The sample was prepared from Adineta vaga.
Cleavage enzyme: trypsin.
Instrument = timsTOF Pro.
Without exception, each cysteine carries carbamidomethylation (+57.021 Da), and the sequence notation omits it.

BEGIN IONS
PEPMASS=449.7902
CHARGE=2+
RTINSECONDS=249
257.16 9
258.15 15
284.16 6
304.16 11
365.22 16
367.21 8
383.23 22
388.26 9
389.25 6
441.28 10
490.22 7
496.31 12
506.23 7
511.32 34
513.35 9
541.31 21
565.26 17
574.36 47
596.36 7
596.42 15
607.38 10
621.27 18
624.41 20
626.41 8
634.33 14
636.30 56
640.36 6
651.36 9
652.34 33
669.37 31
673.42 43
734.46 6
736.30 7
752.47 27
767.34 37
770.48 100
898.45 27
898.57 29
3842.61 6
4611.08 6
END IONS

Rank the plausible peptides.
  KPVSVIQK	confident, 99%

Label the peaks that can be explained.
770.48 = y7, 574.36 = y5, 673.42 = y6, 511.32 = b5, 898.57 = precursor, 752.47 = b7, 624.41 = b6, 258.15 = y2-NH3, 596.42 = a6, 496.31 = internal PVSVI, 607.38 = b6-NH3, 441.28 = precursor-NH3(2+), 388.26 = y3, 257.16 = y2-H2O, 734.46 = b7-H2O, 284.16 = internal PVS